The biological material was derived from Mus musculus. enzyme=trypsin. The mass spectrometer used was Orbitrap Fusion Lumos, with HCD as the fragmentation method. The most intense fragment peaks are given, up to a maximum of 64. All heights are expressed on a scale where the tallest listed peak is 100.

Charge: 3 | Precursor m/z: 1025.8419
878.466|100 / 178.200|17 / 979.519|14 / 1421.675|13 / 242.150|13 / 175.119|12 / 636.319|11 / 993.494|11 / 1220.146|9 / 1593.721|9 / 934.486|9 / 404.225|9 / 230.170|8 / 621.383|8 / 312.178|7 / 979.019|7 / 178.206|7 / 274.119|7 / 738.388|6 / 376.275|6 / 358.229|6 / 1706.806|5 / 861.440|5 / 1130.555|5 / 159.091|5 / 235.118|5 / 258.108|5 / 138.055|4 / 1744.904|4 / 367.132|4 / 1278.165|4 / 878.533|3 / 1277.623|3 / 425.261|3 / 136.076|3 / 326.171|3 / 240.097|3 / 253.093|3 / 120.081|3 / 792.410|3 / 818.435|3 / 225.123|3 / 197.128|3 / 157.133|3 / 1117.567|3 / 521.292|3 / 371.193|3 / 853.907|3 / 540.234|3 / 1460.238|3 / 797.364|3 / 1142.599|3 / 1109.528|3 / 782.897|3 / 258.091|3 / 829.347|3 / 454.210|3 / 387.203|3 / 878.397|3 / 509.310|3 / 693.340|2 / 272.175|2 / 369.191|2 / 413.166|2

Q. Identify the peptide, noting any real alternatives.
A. LQETASWLLAQQLGDGSFHDPC(+57.02)PVIHR (almost certain, 99%)

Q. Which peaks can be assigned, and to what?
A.
  878.466 y7
  1421.675 y12
  242.150 b2
  175.119 y1
  993.494 y8
  1593.721 y14
  621.383 y5
  312.178 y2
  274.119 int. SW
  1706.806 y15
  861.440 y7-NH3
  1130.555 y9
  159.091 immonium W
  258.108 int. QE
  1277.623 y10
  425.261 y3
  240.097 int. QE-H2O
  253.093 int. HD
  120.081 immonium F
  225.123 b2-NH3
  197.128 int. PV
  371.193 b3
  853.907 y15^2
  797.364 y14^2
  258.091 int. PC(+57.02)
  454.210 int. PC(+57.02)PV
  387.203 int. SWL
  369.191 int. SWL-H2O

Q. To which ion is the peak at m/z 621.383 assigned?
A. m/z: 621.383 | Ion: y5 | Description: the last 5 residues (PVIHR), charge 1+

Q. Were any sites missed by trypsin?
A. Zero missed sites.